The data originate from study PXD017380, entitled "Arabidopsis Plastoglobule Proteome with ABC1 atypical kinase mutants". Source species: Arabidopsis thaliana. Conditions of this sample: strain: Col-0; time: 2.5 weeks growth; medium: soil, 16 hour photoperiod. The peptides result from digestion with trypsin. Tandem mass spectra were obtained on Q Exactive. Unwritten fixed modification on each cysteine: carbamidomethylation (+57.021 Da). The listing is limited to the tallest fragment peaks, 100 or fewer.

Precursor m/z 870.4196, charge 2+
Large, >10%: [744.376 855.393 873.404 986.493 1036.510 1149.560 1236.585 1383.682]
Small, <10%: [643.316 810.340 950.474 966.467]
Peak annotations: y6 = 643.316, y7 +T = 744.376, y8 +E = 873.404, y9 +L = 986.493, y10 +Y = 1149.560, y11 +S = 1236.585, y8-H2O = 855.393
Putative peptide: VADAFSYLETNH[Oxidation]ATGK [35%]; none of these [65%]
Neutral mass: 1738.825 Da